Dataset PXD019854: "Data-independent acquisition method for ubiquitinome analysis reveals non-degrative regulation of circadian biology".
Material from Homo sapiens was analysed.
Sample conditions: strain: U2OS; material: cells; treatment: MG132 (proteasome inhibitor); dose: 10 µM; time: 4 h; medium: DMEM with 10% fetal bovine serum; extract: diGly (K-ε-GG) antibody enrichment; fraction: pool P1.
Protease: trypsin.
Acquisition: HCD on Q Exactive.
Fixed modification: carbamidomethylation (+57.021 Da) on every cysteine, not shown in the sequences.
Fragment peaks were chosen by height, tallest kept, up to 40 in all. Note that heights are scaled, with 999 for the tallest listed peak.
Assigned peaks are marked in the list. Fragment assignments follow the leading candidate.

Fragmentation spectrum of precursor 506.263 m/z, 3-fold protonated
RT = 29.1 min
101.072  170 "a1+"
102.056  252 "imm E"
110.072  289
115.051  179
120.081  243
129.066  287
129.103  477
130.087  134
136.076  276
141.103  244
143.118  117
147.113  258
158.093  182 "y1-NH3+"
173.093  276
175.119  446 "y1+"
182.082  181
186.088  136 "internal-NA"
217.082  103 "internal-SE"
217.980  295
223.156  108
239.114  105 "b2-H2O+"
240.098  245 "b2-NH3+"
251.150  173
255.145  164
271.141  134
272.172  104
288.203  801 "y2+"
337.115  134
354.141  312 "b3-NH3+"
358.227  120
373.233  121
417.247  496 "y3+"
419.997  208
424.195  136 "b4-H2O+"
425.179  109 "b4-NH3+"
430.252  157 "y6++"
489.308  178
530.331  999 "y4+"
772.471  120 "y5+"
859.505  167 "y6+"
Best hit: QQNASESK[GG]LELR
Estimated confidence: almost certain, 99%
Modified residues: a diglycine remnant of ubiquitin on K8
Molecular formula: C61H105N21O24
Source protein: ATPase family AAA domain-containing protein 2 (ATAD2, Q6PL18)
Species: Homo sapiens
Precursor neutral mass: 1515.767 Da
Order not fixed by the main ion series: Q1-E6